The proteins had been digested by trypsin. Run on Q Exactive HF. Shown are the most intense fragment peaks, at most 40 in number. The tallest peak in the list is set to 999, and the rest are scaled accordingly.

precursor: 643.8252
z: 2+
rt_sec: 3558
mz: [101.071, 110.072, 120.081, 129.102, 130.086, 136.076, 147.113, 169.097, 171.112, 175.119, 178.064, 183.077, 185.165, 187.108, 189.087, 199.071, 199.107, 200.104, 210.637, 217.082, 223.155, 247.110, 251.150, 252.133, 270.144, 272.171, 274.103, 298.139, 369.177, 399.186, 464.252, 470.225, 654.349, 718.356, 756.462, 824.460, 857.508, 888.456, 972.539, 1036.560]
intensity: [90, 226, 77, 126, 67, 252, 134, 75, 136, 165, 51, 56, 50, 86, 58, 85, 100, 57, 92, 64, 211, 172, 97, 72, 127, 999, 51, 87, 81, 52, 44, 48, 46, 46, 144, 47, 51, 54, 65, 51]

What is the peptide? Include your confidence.
TPAEAVAM[Oxidation]IDPR (prob. 99%)

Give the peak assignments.
272.171 (y_2+), 175.119 (y_1+), 171.112 (a_2+), 270.144 (b_3+), 199.107 (b_2+), 298.139 (PAE internal), 369.177 (PAEA internal), 169.097 (PA internal), 252.133 (b_3-H2O+), 888.456 (y_8+), 399.186 (b_4+), 470.225 (b_5+), 824.460 (y_8-CH4SO+), 718.356 (y_6+), 654.349 (y_6-CH4SO+)

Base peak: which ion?
m/z 272.171 is y_2+: the last 2 residues (PR), charge 1+.

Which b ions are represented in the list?
b2, b3, b4 and b5.

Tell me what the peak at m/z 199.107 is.
That peak, m/z 199.107, is b_2+: the first 2 residues (TP), charge 1+.

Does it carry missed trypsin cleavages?
None.